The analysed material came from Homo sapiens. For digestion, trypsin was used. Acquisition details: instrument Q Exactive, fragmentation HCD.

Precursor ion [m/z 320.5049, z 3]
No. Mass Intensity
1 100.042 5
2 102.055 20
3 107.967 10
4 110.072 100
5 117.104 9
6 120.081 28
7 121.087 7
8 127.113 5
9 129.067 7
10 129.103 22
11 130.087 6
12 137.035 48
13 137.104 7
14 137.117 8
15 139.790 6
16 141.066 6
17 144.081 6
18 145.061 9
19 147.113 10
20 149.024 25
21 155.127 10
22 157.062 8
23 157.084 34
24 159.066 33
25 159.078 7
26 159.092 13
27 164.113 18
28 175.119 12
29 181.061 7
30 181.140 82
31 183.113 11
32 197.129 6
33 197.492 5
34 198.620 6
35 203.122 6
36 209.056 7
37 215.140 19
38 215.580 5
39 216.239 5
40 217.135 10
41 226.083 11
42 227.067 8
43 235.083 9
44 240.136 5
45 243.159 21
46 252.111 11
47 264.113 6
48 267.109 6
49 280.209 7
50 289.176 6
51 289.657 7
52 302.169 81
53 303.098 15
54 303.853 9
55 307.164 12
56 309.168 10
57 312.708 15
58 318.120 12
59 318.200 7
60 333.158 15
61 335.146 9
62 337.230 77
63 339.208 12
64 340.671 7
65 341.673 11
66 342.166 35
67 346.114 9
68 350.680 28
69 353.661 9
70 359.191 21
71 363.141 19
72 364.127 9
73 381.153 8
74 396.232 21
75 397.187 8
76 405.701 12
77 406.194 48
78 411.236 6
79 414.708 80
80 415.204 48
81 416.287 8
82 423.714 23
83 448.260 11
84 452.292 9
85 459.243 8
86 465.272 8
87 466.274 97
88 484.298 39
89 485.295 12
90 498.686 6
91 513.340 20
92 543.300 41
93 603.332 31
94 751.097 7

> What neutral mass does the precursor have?
(m/z − 1.00728) × 3 = 958.493 Da.

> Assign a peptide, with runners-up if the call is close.
IENHEGVR[Label:13C(6)]
Chance of being right: 99%
Alternatives: none in contention

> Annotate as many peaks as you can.
102.055: immonium E, 110.072: immonium H, 164.113: y1-NH3, 181.140: y1, 215.140: a2, 252.111: int(NH), 267.109: int(HE), 280.209: y2, 302.169: y5²⁺, 337.230: y3, 350.680: y6-NH3²⁺, 359.191: y6²⁺, 363.141: int(ENH-H2O), 381.153: int(ENH), 414.708: y7-H2O²⁺, 415.204: y7-NH3²⁺, 423.714: y7²⁺, 448.260: y4-H2O, 466.274: y4, 603.332: y5

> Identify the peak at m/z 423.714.
The signal at m/z 423.714 corresponds to y7²⁺, namely the last 7 residues (ENHEGVR), charge 2+.